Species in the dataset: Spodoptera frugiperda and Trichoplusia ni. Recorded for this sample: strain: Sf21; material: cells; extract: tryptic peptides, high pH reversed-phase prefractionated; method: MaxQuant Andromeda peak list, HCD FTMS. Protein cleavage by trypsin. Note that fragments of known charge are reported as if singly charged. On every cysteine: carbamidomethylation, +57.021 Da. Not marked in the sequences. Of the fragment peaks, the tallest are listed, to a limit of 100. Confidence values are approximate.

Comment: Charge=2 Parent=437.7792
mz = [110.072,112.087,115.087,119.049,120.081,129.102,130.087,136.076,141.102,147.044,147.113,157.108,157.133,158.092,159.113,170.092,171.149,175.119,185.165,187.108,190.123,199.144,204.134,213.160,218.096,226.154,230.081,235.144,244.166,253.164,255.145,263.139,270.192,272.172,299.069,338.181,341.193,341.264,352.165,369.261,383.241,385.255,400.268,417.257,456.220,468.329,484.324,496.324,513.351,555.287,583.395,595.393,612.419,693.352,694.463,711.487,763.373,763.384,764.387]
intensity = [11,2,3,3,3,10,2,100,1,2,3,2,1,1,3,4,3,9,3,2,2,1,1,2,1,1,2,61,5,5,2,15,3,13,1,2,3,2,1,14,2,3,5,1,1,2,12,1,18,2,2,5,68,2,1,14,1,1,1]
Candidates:
1. YVVIRPK (tentative, 50%)
2. YVVLRPK (tentative, 50%)
Measured neutral mass: 873.544 Da
Fragment assignments under the best match: 136.076 immonium Y | 612.419 y5 | 235.144 a2 | 513.351 y4 | 263.139 b2 | 711.487 y6 | 369.261 internal VIR | 129.102 y1-18 | 244.166 y2 | 595.393 y5-17 | 400.268 y3 | 147.113 y1 | 185.165 internal VI-28 | 270.192 internal IR | 171.149 internal VV-28 | 112.087 immonium R-17 | 130.087 y1-17 | 383.241 y3-17 | 468.329 internal VVIR | 213.160 internal VI | 226.154 y2-18 | 199.144 internal VV | 496.324 y4-17 | 694.463 y6-17